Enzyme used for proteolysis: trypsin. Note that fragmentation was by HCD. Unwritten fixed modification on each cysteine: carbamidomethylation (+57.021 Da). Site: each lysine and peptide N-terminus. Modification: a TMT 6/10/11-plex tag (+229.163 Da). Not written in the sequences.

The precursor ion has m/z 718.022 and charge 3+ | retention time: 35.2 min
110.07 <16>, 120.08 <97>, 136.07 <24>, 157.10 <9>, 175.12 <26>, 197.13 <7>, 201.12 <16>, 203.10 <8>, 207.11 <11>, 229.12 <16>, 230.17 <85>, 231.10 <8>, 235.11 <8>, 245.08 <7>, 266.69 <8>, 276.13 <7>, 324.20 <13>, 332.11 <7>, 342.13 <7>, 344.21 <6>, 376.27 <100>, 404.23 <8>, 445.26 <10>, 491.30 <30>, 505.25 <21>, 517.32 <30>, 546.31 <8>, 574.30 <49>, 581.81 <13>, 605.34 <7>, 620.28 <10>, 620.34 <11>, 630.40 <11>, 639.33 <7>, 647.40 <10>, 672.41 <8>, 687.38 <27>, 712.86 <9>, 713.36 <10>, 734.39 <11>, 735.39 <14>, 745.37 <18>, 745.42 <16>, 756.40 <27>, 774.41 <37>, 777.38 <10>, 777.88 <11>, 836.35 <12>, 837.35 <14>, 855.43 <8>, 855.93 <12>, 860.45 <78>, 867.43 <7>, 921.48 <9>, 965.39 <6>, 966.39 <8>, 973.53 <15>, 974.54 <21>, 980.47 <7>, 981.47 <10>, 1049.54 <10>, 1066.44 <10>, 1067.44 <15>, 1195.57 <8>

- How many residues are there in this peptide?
  Residues: 17.

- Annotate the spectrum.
  175.12 y1
230.17 tag ion
332.11 internal SED
404.23 b2
505.25 y4
517.32 b3
620.28 y5
630.40 b4
745.42 b5
836.35 y7
860.45 b6
965.39 y8
973.53 b7
1066.44 y9

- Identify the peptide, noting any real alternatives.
  1. SSLLDDLLTESEDMAQR, high